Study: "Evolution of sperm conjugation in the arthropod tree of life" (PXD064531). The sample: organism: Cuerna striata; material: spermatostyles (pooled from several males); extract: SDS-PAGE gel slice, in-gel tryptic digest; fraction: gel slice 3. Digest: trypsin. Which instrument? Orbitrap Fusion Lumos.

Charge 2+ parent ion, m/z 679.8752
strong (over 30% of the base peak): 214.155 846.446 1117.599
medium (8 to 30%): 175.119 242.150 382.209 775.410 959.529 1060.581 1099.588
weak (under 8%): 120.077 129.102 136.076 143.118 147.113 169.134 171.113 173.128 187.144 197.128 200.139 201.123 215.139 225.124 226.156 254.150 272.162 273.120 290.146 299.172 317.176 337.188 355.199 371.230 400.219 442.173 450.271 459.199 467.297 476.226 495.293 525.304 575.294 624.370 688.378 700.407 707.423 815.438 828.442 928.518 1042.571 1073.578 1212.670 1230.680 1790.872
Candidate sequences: {"(+57.02)-ALGTLASLVWDR": 0.80}
Peak assignments: 143.12 -> int LG-CO, 171.11 -> int LG, 173.13 -> int SL-CO, 175.12 -> y1, 187.14 -> int TL-CO, 197.13 -> int TL-H2O, 201.12 -> int SL, 214.16 -> a2, 215.14 -> int TL, 242.15 -> b2, 254.15 -> int LGT-H2O, 272.16 -> int LGT, 273.12 -> y2-NH3, 290.15 -> y2, 299.17 -> b3, 371.23 -> int ASLV, 382.21 -> b4-H2O, 400.22 -> b4, 459.20 -> y3-NH3, 476.23 -> y3, 495.29 -> b5-H2O, 575.29 -> y4, 688.38 -> y5, 775.41 -> y6, 828.44 -> y7-H2O, 846.45 -> y7, 959.53 -> y8, 1042.57 -> y9-H2O, 1060.58 -> y9, 1099.59 -> y10-H2O, 1117.60 -> y10, 1212.67 -> y11-H2O, 1230.68 -> y11